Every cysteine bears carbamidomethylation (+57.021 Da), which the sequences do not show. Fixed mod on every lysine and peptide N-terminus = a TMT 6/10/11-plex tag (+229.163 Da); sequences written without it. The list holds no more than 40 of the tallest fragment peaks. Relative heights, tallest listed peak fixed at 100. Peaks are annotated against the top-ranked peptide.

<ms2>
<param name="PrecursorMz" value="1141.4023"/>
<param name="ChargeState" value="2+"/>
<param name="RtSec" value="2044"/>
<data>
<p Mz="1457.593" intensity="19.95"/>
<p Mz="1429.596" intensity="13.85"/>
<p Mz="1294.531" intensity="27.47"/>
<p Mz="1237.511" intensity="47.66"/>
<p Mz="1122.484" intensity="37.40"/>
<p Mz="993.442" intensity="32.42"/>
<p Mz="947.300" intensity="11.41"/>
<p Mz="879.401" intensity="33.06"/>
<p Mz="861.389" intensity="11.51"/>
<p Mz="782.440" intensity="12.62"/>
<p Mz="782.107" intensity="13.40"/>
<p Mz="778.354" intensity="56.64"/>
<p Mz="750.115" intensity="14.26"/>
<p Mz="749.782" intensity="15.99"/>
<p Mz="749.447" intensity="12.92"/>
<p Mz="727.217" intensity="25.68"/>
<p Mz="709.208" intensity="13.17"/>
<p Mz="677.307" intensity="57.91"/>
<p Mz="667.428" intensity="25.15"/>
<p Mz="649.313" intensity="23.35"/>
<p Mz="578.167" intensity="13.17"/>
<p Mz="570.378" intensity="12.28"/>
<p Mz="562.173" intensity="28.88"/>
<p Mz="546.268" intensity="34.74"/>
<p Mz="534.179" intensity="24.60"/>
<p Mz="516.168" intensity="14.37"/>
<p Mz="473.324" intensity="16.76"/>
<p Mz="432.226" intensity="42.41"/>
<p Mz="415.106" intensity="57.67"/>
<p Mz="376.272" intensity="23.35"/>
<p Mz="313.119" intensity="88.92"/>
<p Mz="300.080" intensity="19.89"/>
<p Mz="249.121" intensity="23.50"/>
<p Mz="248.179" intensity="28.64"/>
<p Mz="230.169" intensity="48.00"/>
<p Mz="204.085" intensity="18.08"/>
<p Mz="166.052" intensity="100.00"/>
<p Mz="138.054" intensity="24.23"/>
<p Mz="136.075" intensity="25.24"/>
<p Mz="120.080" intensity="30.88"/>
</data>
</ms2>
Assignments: immonium F at 120.080, immonium Y at 136.075, y1 at 166.052, tag ion at 230.169, y2-CH4SO at 249.121, y2 at 313.119, b2 at 432.226, b3 at 546.268, a4 at 649.313, b4 at 677.307, y6-H3PO4 at 727.217, b5 at 778.354, b6-H2O at 861.389, b6 at 879.401, y8-H3PO4 at 947.300, b7 at 993.442, b8 at 1122.484, b9 at 1237.511, b10 at 1294.531, a11 at 1429.596, b11 at 1457.593
Candidate: SDNMTTNEDGYDS[Phospho]DDFM[Oxidation]
Probability correct: 0.99
Formula: C85[13C]4H130N20[15N]O43PS2; Mass error: -0.6 ppm; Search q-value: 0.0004

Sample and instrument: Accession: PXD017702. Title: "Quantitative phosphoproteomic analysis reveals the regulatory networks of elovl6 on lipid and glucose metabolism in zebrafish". Origin (species): Danio rerio. Protease used: trypsin. Which instrument and fragmentation? Q Exactive Plus and HCD.